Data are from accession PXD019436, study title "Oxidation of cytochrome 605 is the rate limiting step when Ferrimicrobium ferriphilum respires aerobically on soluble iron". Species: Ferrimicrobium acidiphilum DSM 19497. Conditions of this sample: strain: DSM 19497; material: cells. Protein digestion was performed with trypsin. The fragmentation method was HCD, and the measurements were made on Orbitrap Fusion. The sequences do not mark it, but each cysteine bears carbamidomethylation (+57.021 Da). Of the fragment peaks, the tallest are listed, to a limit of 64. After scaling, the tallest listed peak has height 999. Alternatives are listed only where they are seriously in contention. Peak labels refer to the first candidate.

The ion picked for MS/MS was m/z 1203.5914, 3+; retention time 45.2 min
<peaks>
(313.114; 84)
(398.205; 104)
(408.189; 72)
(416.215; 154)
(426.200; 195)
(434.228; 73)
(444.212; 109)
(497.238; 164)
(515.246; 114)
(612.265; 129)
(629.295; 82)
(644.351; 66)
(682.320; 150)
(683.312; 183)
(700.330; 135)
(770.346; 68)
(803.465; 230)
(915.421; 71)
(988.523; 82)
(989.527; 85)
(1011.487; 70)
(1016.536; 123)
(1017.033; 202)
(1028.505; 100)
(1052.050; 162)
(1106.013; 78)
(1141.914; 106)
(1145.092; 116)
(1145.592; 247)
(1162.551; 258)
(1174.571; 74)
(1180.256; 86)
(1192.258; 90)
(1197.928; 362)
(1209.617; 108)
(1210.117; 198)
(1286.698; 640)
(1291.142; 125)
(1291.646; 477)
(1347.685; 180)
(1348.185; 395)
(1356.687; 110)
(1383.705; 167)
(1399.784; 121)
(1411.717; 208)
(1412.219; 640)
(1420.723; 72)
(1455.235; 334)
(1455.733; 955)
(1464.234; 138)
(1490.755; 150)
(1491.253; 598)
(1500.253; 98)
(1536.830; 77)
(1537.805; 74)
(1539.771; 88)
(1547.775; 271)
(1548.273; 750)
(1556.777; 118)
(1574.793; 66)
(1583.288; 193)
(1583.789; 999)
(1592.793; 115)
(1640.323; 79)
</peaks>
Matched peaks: 434.228 (y4), 803.465 (y8), 989.527 (y10), 1286.698 (y13), 1399.784 (y14), 1536.830 (y15), 1016.536 (y20^2+), 1052.050 (y21^2+), 1145.092 (y22^2+), 1209.617 (y23^2+), 1291.142 (y24^2+), 1347.685 (y25^2+), 1411.717 (y27^2+), 1455.235 (y28^2+), 1490.755 (y29^2+), 1547.775 (y30^2+), 1583.288 (y31^2+), 444.212 (b5), 515.246 (b6), 629.295 (b7), 700.330 (b8), 915.421 (b11), 1028.505 (b12), 416.215 (y4-18), 1574.793 (y31-17^2+), 313.114 (b4-18), 426.200 (b5-18), 497.238 (b6-18), 612.265 (b7-17), 682.320 (b8-18), 1011.487 (b12-17), 1197.928 (p-17^3+), 1017.033 (y20^2+ M+1), 1145.592 (y22^2+ M+1), 1210.117 (y23^2+ M+1), 1348.185 (y25^2+ M+1), 1412.219 (y27^2+ M+1), 1455.733 (y28^2+ M+1), 1548.273 (y30^2+ M+1)
Putative peptide: AN(deam)GSIANASGALYEWAGGYAFHLPTVADAGKIEASK 0.85
PTMs: deamidation on N2
Monoisotopic mass: 3607.7583 Da
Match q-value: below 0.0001
Protein: Uncharacterized protein (FEAC_09450, A0A0D8FVC6)
Observed mass: 3607.752 Da
Order not shown by the fragments: A1-I5, G10-A11, G17-F21, P24-V26, A27-D28, A29-I32, E33-K36